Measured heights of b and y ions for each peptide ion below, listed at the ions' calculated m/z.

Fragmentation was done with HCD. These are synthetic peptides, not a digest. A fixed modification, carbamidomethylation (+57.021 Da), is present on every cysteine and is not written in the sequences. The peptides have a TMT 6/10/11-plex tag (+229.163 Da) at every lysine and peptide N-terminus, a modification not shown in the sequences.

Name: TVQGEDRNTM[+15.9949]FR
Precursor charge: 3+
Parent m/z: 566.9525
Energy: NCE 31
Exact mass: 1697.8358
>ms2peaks
478.224 (999) "y7^2+"
744.409 (749) "b5"
420.711 (529) "y6^2+"
859.436 (390) "b6"
689.335 (360) "b10^2+"
175.119 (290) "y1"
430.286 (260) "b2"
762.869 (220) "b11^2+"
508.272 (200) "b7^2+"
558.345 (170) "b3"
615.366 (150) "b4"
615.817 (140) "b9^2+"
684.313 (140) "y5"
331.218 (100) "b1"
322.187 (90) "y2"
565.294 (90) "b8^2+"
570.270 (80) "y4"
684.820 (70) "y11^2+"
469.223 (60) "y3"
571.256 (40) "y9^2+"
840.414 (20) "y6"
$$$$

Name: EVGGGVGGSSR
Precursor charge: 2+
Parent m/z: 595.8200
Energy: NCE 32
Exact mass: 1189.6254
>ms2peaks
832.427 (999) "y10"
733.359 (719) "y9"
359.213 (689) "b1"
728.414 (519) "b6"
929.489 (420) "b9"
175.119 (400) "y1"
1016.521 (350) "b10"
629.346 (320) "b5"
785.435 (320) "b7"
458.281 (290) "b2"
842.457 (290) "b8"
572.324 (160) "b4"
676.337 (150) "y8"
515.303 (130) "b3"
619.316 (110) "y7"
463.226 (100) "y5"
262.151 (70) "y2"
406.204 (50) "y4"
$$$$

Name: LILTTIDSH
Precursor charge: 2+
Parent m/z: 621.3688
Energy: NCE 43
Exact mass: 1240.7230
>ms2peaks
156.077 (999) "y1"
456.338 (619) "b2"
343.254 (539) "b1"
569.422 (420) "b3"
243.109 (290) "y2"
670.470 (270) "b4"
771.518 (150) "b5"
358.136 (100) "y3"
999.629 (100) "b7"
471.220 (20) "y4"
884.602 (20) "b6"
572.267 (10) "y5"
1086.661 (10) "b8"
$$$$

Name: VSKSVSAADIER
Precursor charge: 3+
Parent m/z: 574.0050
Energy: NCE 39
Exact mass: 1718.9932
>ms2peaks
652.385 (999) "b9^2+"
175.119 (689) "y1"
417.246 (649) "y3"
559.353 (180) "b7^2+"
329.239 (150) "b1"
696.388 (150) "y11^2+"
523.834 (140) "b6^2+"
430.784 (130) "b4^2+"
480.318 (130) "b5^2+"
594.871 (100) "b8^2+"
773.448 (100) "b11^2+"
761.379 (90) "y7"
387.268 (70) "b3^2+"
304.162 (60) "y2"
708.927 (60) "b10^2+"
416.271 (40) "b2"
947.479 (40) "y9"
532.273 (30) "y4"
674.347 (30) "y6"
860.447 (30) "y8"
$$$$

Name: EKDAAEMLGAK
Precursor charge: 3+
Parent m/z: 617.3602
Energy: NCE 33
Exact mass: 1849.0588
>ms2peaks
551.811 (999) "b6^2+"
416.252 (759) "b3^2+"
504.334 (739) "y3"
673.873 (440) "b8^2+"
376.276 (220) "y1"
487.290 (210) "b5^2+"
451.771 (190) "b4^2+"
748.459 (180) "y5"
702.384 (150) "b9^2+"
1019.576 (150) "y8"
447.313 (130) "y2"
737.902 (120) "b10^2+"
877.501 (120) "y6"
746.434 (100) "y10^2+"
1102.615 (90) "b6"
359.213 (70) "b1"
948.539 (60) "y7"
831.498 (30) "b3"
1346.739 (20) "b8"
$$$$

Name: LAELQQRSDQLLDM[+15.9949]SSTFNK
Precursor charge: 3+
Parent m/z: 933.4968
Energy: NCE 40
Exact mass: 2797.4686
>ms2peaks
635.851 (999) "b9^2+"
543.334 (759) "b3"
870.478 (599) "b13^2+"
376.276 (589) "y1"
912.499 (579) "y6"
343.254 (519) "b1"
656.418 (430) "b4"
490.319 (410) "y2"
699.881 (380) "b10^2+"
784.477 (380) "b5"
637.387 (360) "y3"
825.467 (340) "y5"
414.291 (300) "b2"
756.423 (250) "b11^2+"
738.435 (210) "y4"
812.965 (140) "b12^2+"
1270.695 (130) "b9"
534.822 (110) "b7^2+"
1739.949 (50) "b13"
578.338 (40) "b8^2+"
1511.838 (30) "b11"
1059.534 (20) "y7"
$$$$

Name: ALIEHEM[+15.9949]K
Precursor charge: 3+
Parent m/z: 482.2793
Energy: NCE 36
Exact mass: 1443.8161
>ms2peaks
656.418 (999) "b4"
397.242 (450) "b5^2+"
527.375 (430) "b3"
414.291 (400) "b2"
376.276 (260) "y1"
461.763 (190) "b6^2+"
301.207 (130) "b1"
652.354 (110) "y3"
523.311 (100) "y2"
395.210 (90) "y4^2+"
793.477 (40) "b5"
535.281 (20) "b7^2+"
789.413 (20) "y4"
922.520 (20) "b6"
$$$$

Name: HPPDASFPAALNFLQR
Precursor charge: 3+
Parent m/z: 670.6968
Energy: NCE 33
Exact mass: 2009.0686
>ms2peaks
1029.584 (999) "y9"
367.229 (965) "b1"
515.296 (694) "y9^2+"
417.719 (593) "b6^2+"
374.203 (423) "b5^2+"
677.373 (423) "y5"
861.494 (406) "y7"
932.531 (372) "y8"
338.684 (356) "b4^2+"
790.457 (305) "y6"
491.253 (254) "b7^2+"
981.499 (254) "b7"
834.431 (203) "b6"
575.298 (186) "b9^2+"
563.330 (152) "y4"
676.362 (135) "b4"
175.119 (119) "y1"
339.190 (119) "y5^2+"
610.817 (119) "b10^2+"
416.262 (102) "y3"
303.178 (85) "y2"
539.780 (85) "b8^2+"
747.399 (85) "b5"
464.282 (51) "b2"
588.830 (51) "y10^2+"
822.431 (51) "y15^2+"
395.732 (17) "y6^2+"
724.380 (17) "b12^2+"
1176.652 (17) "y10"
1263.684 (17) "y11"
$$$$

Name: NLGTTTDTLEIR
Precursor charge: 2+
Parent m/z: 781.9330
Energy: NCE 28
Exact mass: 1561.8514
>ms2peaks
288.203 (999) "y2"
631.377 (639) "y5"
344.213 (480) "b1"
175.119 (400) "y1"
932.489 (300) "b7"
457.297 (290) "b2"
1275.663 (130) "b10"
514.319 (120) "b3"
1106.569 (120) "y10"
615.366 (100) "b4"
716.414 (60) "b5"
1219.653 (60) "y11"
1033.536 (50) "b8"
1146.620 (40) "b9"
417.246 (30) "y3"
530.330 (30) "y4"
746.404 (30) "y6"
817.462 (30) "b6"
847.452 (30) "y7"
948.500 (30) "y8"
1049.547 (30) "y9"
1388.747 (20) "b11"
$$$$

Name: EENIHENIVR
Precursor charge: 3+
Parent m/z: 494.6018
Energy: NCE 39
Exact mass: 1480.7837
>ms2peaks
602.298 (999) "b3"
630.357 (604) "y5"
488.255 (358) "b2"
715.382 (345) "b4"
501.314 (308) "y4"
175.119 (296) "y1"
767.416 (247) "y6"
384.212 (173) "y6^2+"
359.213 (148) "b1"
548.267 (111) "b7^2+"
491.246 (86) "b6^2+"
426.724 (74) "b5^2+"
274.187 (62) "y2"
387.271 (49) "y3"
852.441 (12) "b5"
$$$$

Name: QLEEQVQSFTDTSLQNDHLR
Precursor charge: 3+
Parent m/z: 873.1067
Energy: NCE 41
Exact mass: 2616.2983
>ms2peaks
857.457 (999) "b5"
600.355 (779) "b3"
425.262 (759) "y3"
729.398 (719) "b4"
358.229 (519) "b1"
471.313 (500) "b2"
120.081 (370) "imm. F"
175.119 (280) "y1"
956.525 (260) "b6"
782.390 (150) "y6"
1083.554 (150) "y9"
1084.584 (140) "b7"
982.506 (120) "y8"
654.332 (110) "y5"
288.203 (100) "y2"
895.474 (100) "y7"
540.289 (70) "y4"
1198.581 (70) "y10"
1299.629 (70) "y11"
1171.616 (30) "b8"
1534.759 (30) "b11"
542.281 (20) "y9^2+"
1446.697 (20) "y12"
$$$$

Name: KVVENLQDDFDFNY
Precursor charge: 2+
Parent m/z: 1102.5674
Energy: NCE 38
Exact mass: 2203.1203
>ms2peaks
750.427 (999) "b9^2+"
587.428 (569) "b1"
692.914 (569) "b8^2+"
881.475 (480) "b11^2+"
635.400 (443) "b7^2+"
1028.651 (392) "b5"
686.497 (329) "b2"
785.565 (265) "b3"
914.608 (253) "b4"
1141.734 (164) "b6"
296.124 (101) "y2"
1269.793 (76) "b7"
823.961 (63) "b10^2+"
182.081 (51) "y1"
1384.820 (51) "b8"
1499.847 (51) "b9"
1761.942 (13) "b11"
$$$$

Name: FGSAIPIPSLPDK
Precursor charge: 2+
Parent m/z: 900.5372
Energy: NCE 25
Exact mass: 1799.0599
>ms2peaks
705.413 (999) "b5"
1095.661 (889) "y8"
885.524 (480) "y6"
915.550 (360) "b7"
376.276 (300) "y1"
588.355 (270) "y3"
592.329 (180) "b4"
1424.799 (160) "b12"
1212.719 (120) "b10"
1208.745 (60) "y9"
377.239 (50) "b1"
521.292 (40) "b3"
1423.836 (40) "y12"
701.440 (30) "y4"
434.260 (20) "b2"
802.466 (20) "b6"
998.608 (20) "y7"
1099.635 (20) "b9"
1279.782 (20) "y10"
443.266 (10) "y6^2+"
548.334 (10) "y8^2+"
604.876 (10) "y9^2+"
788.472 (10) "y5"
1366.814 (10) "y11"
$$$$